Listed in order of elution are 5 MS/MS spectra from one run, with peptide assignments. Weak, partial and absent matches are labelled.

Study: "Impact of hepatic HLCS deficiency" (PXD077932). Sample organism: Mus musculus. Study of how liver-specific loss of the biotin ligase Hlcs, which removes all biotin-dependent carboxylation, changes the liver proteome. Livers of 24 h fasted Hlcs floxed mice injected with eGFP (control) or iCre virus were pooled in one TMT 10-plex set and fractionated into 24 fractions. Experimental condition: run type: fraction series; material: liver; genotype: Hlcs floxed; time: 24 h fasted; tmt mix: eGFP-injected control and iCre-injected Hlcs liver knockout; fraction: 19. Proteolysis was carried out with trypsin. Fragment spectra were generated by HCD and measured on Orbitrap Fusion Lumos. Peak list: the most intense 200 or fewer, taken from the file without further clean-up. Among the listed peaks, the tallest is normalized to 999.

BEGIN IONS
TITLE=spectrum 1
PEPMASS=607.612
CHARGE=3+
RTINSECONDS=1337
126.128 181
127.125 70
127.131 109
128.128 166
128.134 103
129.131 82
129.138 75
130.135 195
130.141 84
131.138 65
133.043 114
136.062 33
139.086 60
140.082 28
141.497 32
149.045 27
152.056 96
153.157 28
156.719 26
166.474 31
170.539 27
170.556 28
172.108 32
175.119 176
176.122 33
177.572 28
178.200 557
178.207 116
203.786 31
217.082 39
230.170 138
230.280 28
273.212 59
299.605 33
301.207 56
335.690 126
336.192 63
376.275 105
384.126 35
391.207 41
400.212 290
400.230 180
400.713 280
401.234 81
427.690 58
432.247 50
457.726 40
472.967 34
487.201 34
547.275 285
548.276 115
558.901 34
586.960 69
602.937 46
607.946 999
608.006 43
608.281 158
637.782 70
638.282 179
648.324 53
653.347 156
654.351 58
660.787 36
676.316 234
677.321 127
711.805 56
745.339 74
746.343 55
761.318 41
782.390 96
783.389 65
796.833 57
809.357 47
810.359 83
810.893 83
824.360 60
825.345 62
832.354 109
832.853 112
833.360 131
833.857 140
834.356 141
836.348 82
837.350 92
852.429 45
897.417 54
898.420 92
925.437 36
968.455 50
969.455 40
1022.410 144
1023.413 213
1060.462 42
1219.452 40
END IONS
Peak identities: y1 +R 175.119, y3 +PQ 400.230, y6^2+ +GGR 335.690, y7^2+ +E 400.212, y8^2+ +D 457.726, y11^2+ +EC[Carbamidomethyl]A 637.782, b1 +[TMT6plex]-A 301.207, b2 +M 432.247, b3 +D 547.275, b4 +E 676.316, b5 +C[Carbamidomethyl] 836.348, b7 +AD 1022.410, y6-17 653.347, y7-17 782.390, y7-18^2+ 391.207, y8-17 897.417, y9-17 968.455, a1 273.212, a4 648.324, immonium C(cam) 133.043, cleaved tag 230.170, tag reporter 126.128, tag reporter 127.125, tag reporter 127.131, tag reporter 128.128, tag reporter 128.134, tag reporter 129.131, tag reporter 129.138, tag reporter 130.135, tag reporter 130.141, tag reporter 131.138, y1 13C 176.122, y6^2+ 13C 336.192, y7^2+ 13C 400.713, y3 13C 401.234, b3 13C 548.276, y6-17 13C 654.351, b4 13C 677.321, y7-17 13C 783.389, y9-17 13C 969.455
Potential peptides: {"[TMT6plex]-AMDEC[Carbamidomethyl]ADEGGRPQR": 0.99}
Modifications: a TMT 6/10/11-plex tag on the N-terminus and carbamidomethylation on C5 | Calculated mass: 1819.8144 Da

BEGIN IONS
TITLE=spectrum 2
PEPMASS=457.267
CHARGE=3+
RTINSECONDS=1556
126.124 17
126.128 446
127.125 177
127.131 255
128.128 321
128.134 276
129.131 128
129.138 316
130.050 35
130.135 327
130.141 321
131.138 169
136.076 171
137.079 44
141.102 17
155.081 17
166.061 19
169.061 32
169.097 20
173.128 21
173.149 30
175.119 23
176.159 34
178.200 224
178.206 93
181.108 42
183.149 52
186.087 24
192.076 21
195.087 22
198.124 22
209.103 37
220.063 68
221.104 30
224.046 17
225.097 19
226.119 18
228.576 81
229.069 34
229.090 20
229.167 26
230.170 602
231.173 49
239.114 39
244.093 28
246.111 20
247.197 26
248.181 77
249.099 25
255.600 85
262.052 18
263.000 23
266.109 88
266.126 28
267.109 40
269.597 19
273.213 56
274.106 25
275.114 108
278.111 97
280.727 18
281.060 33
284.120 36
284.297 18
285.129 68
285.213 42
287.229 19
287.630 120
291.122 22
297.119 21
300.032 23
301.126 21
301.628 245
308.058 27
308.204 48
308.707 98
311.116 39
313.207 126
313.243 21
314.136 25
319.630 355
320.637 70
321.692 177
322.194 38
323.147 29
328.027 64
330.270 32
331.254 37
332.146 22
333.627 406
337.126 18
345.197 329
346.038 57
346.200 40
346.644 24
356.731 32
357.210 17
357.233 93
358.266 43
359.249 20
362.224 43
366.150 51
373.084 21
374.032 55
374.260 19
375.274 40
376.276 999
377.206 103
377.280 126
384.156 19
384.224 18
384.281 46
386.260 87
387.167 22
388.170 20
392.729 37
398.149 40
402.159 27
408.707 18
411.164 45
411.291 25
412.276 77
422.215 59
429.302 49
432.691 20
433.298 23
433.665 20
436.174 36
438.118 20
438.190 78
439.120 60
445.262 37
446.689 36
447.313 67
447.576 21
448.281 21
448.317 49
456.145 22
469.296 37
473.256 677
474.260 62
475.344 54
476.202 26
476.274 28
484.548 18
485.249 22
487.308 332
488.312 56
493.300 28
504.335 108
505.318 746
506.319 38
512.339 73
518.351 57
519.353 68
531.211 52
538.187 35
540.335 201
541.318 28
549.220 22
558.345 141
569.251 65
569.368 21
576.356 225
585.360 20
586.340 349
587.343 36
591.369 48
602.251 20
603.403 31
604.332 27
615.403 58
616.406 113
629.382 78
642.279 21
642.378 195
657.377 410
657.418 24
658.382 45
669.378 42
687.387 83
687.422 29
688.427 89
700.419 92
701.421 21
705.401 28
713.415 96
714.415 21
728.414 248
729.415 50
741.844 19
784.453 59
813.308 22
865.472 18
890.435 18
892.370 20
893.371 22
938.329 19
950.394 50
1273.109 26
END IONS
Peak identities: y1 +K[TMT6plex] 376.276, y2 +E 505.318, y3 +H 642.378, y3^2+ 321.692, y4 +A 713.415, y4^2+ 357.210, y5 +A 784.453, y5^2+ 392.729, b1 +[TMT6plex]-N[Deamidated] 345.197, b2 +Q 473.256, b3 +I 586.340, b4 +A 657.377, b5 +A 728.414, b6 +H 865.472, y1-18 358.266, y1-17 359.249, y2-18 487.308, a2 445.262, a3 558.345, a4 629.382, a5 700.419, internal AH-28 181.108, internal AH 209.103, internal HE-28 239.114, internal HE-18 249.099, internal HE 267.109, internal QIAA 384.224, cleaved tag 230.170, tag reporter 126.124, tag reporter 126.128, tag reporter 127.125, tag reporter 127.131, tag reporter 128.128, tag reporter 128.134, tag reporter 129.131, tag reporter 129.138, tag reporter 130.135, tag reporter 130.141, tag reporter 131.138, cleaved tag 13C 231.173, y3^2+ 13C 322.194, b1 13C 346.200, y1 13C 377.280, b2 13C 474.260, y2-18 13C 488.312, y2 13C 506.319, b3 13C 587.343, b4 13C 658.382, a5 13C 701.421, y4 13C 714.415, b5 13C 729.415
Potential peptides: {"[TMT6plex]-N[Deamidated]QIAAHEK[TMT6plex]": 0.99}
Modifications: a TMT 6/10/11-plex tag on the N-terminus, deamidation on N1 and a TMT 6/10/11-plex tag on K8 | Calculated mass: 1368.7767 Da

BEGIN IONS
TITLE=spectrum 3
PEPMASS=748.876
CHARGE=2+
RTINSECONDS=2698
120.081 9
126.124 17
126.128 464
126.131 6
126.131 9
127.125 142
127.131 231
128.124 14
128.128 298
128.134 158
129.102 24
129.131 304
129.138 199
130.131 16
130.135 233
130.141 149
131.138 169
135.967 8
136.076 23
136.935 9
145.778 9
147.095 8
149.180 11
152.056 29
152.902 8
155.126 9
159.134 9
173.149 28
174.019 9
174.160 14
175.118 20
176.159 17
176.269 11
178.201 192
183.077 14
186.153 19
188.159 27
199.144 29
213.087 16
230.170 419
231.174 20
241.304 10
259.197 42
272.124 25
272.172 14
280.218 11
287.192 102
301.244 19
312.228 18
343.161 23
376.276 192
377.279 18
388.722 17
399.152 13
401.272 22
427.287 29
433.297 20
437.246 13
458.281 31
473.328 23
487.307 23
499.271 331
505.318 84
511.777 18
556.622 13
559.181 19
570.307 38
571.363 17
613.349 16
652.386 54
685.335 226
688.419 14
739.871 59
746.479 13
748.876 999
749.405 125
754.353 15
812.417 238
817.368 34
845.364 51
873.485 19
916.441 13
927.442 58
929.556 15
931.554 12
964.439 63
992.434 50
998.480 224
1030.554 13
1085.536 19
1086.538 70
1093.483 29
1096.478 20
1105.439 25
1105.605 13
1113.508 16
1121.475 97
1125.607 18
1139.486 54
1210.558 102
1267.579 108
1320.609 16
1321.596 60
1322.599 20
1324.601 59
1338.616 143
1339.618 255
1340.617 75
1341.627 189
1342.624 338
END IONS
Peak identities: y1 +K[TMT6plex] 376.276, y2 +E 505.318, y3 +F 652.386, y4 +C[Carbamidomethyl] 812.417, y5 +D 927.442, y6 +A 998.480, y7 +D 1113.508, y8 +P 1210.558, b1 +[TMT6plex]-G 287.192, b3 +PD 499.271, b4 +A 570.307, b5 +D 685.335, b6 +C[Carbamidomethyl] 845.364, b7 +F 992.434, b8 +E 1121.475, y2-18 487.307, y7-17 1096.478, a1 259.197, a6 817.368, a7 964.439, a8 1093.483, precursor-18^2+ 739.871, precursor^2+ 748.876, internal PD 213.087, internal PDAD 399.152, internal PDADC[Carbamidomethyl] 559.181, immonium F 120.081, cleaved tag 230.170, tag reporter 126.124, tag reporter 126.128, tag reporter 126.131, tag reporter 126.131, tag reporter 127.125, tag reporter 127.131, tag reporter 128.124, tag reporter 128.128, tag reporter 128.134, tag reporter 129.131, tag reporter 129.138, tag reporter 130.131, tag reporter 130.135, tag reporter 130.141, tag reporter 131.138, cleaved tag 13C 231.174, y1 13C 377.279
Potential peptides: {"[TMT6plex]-GPDADC[Carbamidomethyl]FEK[TMT6plex]": 0.99}
Modifications: a TMT 6/10/11-plex tag on the N-terminus, carbamidomethylation on C6 and a TMT 6/10/11-plex tag on K9 | Calculated mass: 1495.7383 Da

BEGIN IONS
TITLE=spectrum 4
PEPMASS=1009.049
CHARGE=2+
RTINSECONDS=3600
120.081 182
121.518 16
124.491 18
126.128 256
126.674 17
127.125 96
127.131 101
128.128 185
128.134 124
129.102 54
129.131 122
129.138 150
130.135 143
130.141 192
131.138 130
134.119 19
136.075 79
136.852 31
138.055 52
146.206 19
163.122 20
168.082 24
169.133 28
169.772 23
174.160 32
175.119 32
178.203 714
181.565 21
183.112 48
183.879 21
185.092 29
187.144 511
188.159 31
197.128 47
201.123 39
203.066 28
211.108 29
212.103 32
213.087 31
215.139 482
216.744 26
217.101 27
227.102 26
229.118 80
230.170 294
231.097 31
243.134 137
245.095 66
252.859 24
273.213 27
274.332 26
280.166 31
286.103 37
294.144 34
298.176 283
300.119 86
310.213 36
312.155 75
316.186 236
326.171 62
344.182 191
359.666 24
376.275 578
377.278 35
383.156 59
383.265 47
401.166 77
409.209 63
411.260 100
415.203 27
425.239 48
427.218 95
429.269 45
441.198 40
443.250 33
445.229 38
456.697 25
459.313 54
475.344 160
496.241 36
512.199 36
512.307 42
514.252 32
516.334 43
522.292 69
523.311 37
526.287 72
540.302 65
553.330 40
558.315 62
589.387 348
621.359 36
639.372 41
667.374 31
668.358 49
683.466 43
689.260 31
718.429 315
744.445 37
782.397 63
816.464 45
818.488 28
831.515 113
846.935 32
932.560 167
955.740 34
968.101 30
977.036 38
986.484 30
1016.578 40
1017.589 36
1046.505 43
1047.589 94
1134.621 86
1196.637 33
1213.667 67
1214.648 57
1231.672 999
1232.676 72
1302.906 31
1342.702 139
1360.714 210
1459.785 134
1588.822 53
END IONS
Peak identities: y1 +K[TMT6plex] 376.275, y2 +V 475.344, y3 +N 589.387, y4 +E 718.429, y5 +I 831.515, y6 +T 932.560, y7 +D 1047.589, y8 +S 1134.621, y9 +P 1231.672, y10 +E 1360.714, y11 +V 1459.785, y12 +E 1588.822, b2 +TI 215.139, b3 +T 316.186, b4 +L 429.269, b5 +E 558.315, y9-18 1213.667, y9-17 1214.648, y10-18 1342.702, b2-18 197.128, b3-18 298.176, b4-18 411.260, b5-18 540.302, b6-18 639.372, a2 187.144, internal PS 185.092, internal EV-28 201.123, internal SD 203.066, internal EV-18 211.108, internal EP 227.102, internal EV 229.118, internal LE 243.134, internal PSD 300.119, internal VEP 326.171, internal TLE 344.182, internal PSDT 401.166, internal TLEV 443.250, internal PSDTI 514.252, cleaved tag 230.170, tag reporter 126.128, tag reporter 127.125, tag reporter 127.131, tag reporter 128.128, tag reporter 128.134, tag reporter 129.131, tag reporter 129.138, tag reporter 130.135, tag reporter 130.141, tag reporter 131.138, y1 13C 377.278, y9 13C 1232.676
Potential peptides: {"TITLEVEPSDTIENVK[TMT6plex]": 0.99}
Modifications: a TMT 6/10/11-plex tag on K16 | Calculated mass: 2016.0830 Da

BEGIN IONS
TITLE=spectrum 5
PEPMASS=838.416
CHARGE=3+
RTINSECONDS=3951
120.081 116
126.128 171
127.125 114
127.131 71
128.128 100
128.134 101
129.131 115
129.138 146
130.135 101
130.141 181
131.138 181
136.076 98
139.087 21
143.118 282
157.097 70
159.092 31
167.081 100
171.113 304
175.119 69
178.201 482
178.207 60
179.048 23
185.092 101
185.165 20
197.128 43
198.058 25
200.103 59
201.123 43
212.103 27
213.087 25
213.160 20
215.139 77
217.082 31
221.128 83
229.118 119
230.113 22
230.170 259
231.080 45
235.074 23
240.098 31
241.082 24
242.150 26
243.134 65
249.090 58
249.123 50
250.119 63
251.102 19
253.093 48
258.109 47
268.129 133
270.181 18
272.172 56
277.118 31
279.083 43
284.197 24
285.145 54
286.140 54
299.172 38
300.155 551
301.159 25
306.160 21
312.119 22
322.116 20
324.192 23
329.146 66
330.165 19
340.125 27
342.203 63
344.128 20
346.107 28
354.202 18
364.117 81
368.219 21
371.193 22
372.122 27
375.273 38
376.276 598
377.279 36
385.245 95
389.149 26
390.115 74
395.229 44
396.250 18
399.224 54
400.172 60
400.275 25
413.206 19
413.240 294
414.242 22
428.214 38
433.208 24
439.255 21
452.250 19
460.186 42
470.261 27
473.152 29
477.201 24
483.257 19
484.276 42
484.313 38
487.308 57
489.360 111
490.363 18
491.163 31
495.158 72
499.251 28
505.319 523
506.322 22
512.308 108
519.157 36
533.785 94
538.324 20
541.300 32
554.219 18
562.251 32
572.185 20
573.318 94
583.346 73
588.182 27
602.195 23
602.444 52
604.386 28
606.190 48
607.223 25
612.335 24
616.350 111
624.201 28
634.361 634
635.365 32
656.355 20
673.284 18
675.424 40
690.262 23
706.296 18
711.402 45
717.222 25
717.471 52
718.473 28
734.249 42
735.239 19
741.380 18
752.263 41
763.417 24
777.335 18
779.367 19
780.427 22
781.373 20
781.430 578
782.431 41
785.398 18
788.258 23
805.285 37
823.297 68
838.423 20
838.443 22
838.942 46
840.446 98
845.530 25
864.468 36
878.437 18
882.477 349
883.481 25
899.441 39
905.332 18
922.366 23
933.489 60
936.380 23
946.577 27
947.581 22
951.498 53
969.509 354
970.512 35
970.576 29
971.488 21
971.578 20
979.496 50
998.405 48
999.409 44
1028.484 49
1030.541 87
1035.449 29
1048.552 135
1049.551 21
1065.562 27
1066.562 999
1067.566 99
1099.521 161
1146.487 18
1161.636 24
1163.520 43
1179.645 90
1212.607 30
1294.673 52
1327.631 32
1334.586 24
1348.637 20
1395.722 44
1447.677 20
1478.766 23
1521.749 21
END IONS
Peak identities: y1 +K[TMT6plex] 376.276, y2 +E 505.319, y3 +E 634.361, y4 +F 781.430, y5 +T 882.477, y6 +S 969.509, y7 +P 1066.562, y7^2+ 533.785, y8 +L 1179.645, y9 +D 1294.673, y10 +T 1395.722, b2 +AV 171.113, b3 +E 300.155, b4 +I 413.240, b5 +V 512.308, b6 +A 583.346, b7 +Q 711.402, b8 +E 840.446, b12 1334.586, b13 +L 1447.677, y2-18 487.308, y3-18 616.350, y4-18 763.417, y5-18 864.468, y6-18 951.498, y7-18 1048.552, y8-18 1161.636, y19-18^2+ 1212.607, b4-18 395.229, a2 143.118, a4 385.245, a5 484.313, precursor^3+ 838.423, internal PS-28 157.097, internal PS-18 167.081, internal PS 185.092, internal IV-28 185.165, internal AQ 200.103, internal VE-28 201.123, internal IV 213.160, internal EI-28 215.139, internal TD 217.082, internal TF-28 221.128, internal VE 229.118, internal QE-28 230.113, internal QE-18 240.098, internal EI 243.134, internal TF 249.123, internal QE 258.109, internal PST-18 268.129, internal FE 277.118, internal M[Oxidation]M 279.083, internal IVA 284.197, internal PST 286.140, internal VAQ 299.172, internal VEI-18 324.192, internal AQE 329.146, internal TDL 330.165, internal VEI 342.203, internal LPST 399.224, internal DLPS 413.206, internal VAQE 428.214, internal PSTF 433.208, internal M[Oxidation]MTD 495.158, internal PSTFE 562.251, immonium F 120.081, cleaved tag 230.170, tag reporter 126.128, tag reporter 127.125, tag reporter 127.131, tag reporter 128.128, tag reporter 128.134, tag reporter 129.131, tag reporter 129.138, tag reporter 130.135, tag reporter 130.141, tag reporter 131.138, b3 13C 301.159, y1 13C 377.279, b4 13C 414.242, y2 13C 506.322, y3 13C 635.365, y4 13C 782.431, y5 13C 883.481, y6 13C 970.512, y7-18 13C 1049.551, y7 13C 1067.566
Potential peptides: {"AVEIVAQEM[Oxidation]MTDLPSTFEEK[TMT6plex]": 0.50, "AVEIVAQEMM[Oxidation]TDLPSTFEEK[TMT6plex]": 0.45}
The fragments leave the site open.